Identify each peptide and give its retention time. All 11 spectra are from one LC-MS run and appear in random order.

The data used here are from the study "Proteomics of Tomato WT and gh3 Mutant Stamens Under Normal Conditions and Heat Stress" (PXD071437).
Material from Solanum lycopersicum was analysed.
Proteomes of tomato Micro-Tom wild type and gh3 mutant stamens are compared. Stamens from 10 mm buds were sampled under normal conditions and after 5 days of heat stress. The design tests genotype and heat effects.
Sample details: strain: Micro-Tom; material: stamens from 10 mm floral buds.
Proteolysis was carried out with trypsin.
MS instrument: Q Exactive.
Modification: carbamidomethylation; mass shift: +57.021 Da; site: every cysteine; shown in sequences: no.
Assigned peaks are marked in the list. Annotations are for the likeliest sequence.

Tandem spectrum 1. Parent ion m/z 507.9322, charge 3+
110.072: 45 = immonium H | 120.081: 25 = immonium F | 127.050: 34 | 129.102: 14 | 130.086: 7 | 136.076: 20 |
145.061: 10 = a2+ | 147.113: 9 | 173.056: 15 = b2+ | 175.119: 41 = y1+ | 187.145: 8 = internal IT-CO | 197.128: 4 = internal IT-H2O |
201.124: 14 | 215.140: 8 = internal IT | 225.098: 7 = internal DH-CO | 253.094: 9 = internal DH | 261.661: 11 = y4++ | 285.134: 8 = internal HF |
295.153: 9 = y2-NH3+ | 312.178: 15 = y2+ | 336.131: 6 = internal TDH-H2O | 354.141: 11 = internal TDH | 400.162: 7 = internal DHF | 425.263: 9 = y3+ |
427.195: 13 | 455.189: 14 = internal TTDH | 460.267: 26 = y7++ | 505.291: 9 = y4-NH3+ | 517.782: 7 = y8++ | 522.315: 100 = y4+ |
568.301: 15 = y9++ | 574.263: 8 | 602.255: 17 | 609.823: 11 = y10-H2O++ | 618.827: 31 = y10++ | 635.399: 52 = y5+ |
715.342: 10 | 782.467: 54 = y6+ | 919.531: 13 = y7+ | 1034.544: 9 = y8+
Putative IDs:
1. GDITTDHFLPIHR, 99%
RT: 58.5 min

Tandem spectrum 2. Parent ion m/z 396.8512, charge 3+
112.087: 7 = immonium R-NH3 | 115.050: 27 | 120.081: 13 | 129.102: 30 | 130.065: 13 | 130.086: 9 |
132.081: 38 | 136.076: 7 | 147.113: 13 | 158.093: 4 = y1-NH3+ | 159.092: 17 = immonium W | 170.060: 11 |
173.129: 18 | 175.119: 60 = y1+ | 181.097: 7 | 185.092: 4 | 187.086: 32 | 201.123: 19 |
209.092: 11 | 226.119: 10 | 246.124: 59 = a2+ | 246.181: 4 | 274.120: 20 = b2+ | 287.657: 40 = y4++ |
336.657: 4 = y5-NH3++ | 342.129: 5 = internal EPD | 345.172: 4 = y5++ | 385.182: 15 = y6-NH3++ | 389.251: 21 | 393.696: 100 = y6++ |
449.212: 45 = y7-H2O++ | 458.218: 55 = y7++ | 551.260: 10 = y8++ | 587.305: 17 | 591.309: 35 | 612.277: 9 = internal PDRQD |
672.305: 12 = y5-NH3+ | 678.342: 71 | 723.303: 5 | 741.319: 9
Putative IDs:
1. SWEPDRQDR, 99%
RT: 27.7 min

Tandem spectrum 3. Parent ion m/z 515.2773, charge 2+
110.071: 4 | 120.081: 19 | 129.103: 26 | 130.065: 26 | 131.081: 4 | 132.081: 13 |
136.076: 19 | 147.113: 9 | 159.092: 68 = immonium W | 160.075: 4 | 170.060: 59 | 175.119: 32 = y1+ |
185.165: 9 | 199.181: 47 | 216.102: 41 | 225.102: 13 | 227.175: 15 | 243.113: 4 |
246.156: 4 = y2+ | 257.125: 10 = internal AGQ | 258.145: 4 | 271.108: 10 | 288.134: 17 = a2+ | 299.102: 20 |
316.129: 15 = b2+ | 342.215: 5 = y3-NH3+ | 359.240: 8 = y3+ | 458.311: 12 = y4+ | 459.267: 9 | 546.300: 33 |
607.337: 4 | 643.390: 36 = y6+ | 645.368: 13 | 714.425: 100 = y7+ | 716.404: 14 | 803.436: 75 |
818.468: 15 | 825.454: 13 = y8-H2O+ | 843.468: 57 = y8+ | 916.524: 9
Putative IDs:
1. WEAGQVLAR, 99%
RT: 52.8 min

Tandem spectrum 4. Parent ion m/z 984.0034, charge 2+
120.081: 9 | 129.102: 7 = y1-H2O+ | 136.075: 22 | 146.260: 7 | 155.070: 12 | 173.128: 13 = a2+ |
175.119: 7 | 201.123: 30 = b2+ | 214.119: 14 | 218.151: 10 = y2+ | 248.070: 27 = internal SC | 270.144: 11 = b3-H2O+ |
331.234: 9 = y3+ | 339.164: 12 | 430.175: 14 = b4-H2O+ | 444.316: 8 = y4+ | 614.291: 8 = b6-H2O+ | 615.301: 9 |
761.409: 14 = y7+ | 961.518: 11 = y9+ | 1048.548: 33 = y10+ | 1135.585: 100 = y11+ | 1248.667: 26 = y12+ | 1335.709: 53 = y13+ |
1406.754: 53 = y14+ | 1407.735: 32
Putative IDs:
1. TVSCIASLSSSLSDDLLAK, 99%
RT: 91.1 min

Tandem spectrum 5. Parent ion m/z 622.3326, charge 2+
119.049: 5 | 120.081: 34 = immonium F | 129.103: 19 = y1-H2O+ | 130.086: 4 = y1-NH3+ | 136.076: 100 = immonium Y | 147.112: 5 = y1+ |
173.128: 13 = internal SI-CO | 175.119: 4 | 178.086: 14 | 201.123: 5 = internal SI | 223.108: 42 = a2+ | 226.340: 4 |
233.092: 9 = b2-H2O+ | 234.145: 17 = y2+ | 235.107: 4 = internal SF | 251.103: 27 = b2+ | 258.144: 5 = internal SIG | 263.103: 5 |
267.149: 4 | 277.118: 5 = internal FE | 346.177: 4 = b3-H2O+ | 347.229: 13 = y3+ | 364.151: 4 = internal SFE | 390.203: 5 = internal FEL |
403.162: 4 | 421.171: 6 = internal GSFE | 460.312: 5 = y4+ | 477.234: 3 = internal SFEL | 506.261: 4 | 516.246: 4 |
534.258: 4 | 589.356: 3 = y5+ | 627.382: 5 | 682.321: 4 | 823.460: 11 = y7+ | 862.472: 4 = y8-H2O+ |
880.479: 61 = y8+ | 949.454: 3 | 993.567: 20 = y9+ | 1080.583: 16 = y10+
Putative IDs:
1. YSIGSFELLSK, 99%
RT: 80.3 min

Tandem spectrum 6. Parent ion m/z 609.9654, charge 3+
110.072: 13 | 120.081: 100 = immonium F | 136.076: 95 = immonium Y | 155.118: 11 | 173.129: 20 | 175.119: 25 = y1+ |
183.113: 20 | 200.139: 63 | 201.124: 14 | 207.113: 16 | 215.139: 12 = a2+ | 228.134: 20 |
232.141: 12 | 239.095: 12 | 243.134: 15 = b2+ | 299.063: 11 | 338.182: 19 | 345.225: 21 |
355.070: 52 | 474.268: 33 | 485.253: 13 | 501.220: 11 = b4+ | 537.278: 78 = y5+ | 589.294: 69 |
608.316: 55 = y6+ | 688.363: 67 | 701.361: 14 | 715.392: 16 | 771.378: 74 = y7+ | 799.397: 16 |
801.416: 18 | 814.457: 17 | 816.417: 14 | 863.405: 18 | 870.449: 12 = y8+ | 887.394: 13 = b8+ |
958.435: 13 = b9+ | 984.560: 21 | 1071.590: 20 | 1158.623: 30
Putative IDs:
1. IEEELGSEAVYAGASFR, 99%
RT: 68.9 min

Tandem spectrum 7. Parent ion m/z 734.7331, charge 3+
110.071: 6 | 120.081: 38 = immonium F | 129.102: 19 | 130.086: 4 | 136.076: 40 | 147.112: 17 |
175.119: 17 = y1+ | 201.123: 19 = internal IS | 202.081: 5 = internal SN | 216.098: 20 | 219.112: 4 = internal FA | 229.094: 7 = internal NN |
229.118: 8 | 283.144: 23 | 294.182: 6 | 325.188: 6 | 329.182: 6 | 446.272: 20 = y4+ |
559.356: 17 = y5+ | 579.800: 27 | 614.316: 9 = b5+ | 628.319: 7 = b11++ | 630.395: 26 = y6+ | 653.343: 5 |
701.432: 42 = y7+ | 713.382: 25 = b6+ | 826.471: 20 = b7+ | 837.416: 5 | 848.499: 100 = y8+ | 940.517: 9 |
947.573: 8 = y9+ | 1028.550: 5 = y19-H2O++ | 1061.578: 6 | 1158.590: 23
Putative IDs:
1. KDEQLVISNNNVFAALGTLR, 99%
RT: 91.1 min

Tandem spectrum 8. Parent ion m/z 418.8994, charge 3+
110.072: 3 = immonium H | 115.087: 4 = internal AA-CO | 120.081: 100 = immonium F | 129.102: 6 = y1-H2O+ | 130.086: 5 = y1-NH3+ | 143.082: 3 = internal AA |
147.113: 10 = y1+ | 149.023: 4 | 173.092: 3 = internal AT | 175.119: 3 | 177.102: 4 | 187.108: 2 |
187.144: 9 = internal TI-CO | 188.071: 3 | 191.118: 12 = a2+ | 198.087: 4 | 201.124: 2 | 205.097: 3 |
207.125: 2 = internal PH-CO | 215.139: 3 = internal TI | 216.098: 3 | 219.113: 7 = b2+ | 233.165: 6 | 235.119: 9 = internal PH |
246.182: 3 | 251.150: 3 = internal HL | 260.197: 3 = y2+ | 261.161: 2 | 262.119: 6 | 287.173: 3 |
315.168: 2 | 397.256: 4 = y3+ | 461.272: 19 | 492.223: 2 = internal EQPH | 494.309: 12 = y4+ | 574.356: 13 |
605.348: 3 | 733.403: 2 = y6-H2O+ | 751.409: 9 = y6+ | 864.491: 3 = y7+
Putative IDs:
1. FAATIEQPHLK, 99%
RT: 49.5 min

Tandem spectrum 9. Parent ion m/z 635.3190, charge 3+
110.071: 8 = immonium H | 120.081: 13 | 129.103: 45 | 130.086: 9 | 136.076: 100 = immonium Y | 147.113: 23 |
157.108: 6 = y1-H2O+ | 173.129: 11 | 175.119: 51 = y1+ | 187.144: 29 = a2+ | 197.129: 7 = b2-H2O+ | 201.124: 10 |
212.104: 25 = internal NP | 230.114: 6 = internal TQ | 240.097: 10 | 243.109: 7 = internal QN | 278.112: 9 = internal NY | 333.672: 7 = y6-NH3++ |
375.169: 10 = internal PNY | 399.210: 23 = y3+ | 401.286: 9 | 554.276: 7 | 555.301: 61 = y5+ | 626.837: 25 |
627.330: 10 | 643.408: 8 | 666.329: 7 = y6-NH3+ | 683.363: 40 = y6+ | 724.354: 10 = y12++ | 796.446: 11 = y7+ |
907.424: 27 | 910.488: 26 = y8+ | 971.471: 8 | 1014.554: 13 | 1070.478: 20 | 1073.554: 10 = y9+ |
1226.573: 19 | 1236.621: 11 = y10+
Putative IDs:
1. LTQNPNYYNLQGVSHR, 99%
RT: 49.0 min

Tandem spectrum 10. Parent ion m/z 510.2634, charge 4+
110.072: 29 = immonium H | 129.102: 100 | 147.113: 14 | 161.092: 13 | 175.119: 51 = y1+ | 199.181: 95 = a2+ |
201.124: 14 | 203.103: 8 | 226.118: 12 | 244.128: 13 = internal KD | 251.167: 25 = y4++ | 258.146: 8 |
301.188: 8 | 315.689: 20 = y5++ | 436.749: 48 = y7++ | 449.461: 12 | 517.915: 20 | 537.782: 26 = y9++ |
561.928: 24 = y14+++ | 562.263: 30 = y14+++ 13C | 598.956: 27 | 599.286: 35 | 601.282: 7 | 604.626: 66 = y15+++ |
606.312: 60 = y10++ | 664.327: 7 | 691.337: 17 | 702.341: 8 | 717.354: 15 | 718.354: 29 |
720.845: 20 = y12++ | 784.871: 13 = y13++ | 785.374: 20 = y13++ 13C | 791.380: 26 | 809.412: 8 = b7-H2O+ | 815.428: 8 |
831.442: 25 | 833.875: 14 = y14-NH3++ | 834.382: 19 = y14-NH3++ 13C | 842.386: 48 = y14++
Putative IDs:
1. LIKDQNDHSDLEEGIRR, 99%
RT: 35.3 min

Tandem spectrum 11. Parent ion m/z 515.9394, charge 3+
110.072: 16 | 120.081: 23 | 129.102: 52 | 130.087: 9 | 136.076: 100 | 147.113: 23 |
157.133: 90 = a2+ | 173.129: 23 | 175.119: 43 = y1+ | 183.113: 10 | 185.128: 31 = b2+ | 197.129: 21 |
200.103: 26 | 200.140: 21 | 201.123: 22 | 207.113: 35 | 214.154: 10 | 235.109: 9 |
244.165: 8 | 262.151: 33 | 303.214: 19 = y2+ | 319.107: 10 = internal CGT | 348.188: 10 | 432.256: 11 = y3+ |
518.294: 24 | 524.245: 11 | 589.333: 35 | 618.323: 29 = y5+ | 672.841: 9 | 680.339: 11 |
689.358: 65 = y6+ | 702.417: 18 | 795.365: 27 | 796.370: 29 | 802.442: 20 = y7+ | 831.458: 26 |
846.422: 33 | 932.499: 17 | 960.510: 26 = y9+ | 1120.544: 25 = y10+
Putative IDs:
1. LAQICGTIAADEKR, 99%
Apparently also in the isolation window: VTELAGLGSGK, 2+, precursor 516.29. Ions: y1+ 147.113, b2+ 201.123, y4+ 348.188, y6+ 518.294, y7+ 589.333, y8+ 702.417, y9+ 831.458, y10+ 932.499
RT: 45.1 min